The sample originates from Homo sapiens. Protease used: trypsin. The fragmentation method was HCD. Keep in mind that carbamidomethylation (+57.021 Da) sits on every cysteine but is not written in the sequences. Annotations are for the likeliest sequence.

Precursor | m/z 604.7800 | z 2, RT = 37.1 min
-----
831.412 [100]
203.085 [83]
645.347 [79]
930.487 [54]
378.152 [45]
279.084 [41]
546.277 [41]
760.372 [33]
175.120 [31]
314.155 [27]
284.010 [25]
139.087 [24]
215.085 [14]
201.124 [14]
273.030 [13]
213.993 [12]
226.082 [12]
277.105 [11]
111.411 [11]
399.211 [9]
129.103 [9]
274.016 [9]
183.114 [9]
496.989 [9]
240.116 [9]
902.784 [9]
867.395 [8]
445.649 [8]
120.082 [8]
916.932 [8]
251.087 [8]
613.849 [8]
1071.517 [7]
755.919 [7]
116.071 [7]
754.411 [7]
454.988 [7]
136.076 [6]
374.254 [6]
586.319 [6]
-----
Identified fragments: y1 175.12; y3 399.21; y4 546.28; y5 645.35; y6 760.37; y7 831.41; y8 930.49; b2 279.08; b3 378.15; b2-CH4SO 215.09; b3-CH4SO 314.16; a2 251.09; immonium F 120.08
Best match: M(+15.99)MVADVFSHR (weak) / MM(+15.99)VADVFSHR (very weak)
Protein match: Ubiquitin carboxyl-terminal hydrolase 11 (USP11, P51784); Residues: 540-549; Organism: Homo sapiens; Observed mass: 1207.545 Da